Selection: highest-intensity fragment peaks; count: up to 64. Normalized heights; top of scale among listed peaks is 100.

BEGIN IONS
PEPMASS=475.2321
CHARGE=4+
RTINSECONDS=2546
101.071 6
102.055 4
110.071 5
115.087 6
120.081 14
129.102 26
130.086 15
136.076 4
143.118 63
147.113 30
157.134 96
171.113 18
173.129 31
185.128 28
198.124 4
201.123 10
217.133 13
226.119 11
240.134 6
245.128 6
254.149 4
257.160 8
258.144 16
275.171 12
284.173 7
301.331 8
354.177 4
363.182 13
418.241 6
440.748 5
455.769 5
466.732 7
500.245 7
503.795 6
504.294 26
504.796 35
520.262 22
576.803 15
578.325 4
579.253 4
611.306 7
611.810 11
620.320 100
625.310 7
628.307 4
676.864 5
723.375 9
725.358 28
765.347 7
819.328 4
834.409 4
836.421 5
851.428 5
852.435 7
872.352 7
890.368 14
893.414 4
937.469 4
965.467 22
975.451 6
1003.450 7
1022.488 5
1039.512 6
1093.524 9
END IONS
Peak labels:
147.113: y(1)
284.173: y(2)
500.245: y(4)
628.307: y(5)
725.358: y(6)
363.182: y(6)²⁺
171.113: b(2)
129.102: y(1)-H2O
130.086: y(1)-NH3
354.177: y(6)-H2O²⁺
143.118: a(2)
579.253: int(PQSEH)
101.071: imm(Q)
102.055: imm(E)
110.071: imm(H)
Possible peptides:
#1 GLACEERDVSLPQSEHK - 90%
PTMs: none
Monoisotopic mass: 1896.9000 Da
Precursor error: -0.4 ppm
Intensity explained: 26%
Residues the ladder does not order: G1-L2, A3-L11, S14-E15

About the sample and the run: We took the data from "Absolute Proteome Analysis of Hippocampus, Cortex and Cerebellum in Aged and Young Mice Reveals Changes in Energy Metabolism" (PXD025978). The material is from Mus musculus. Recorded for this sample: strain: C57BL/10J; extract: SDS lysate, MED FASP LysC and trypsin digest. Proteolysis: trypsin. The measurements used Q Exactive HF as the mass spectrometer and HCD for fragmentation.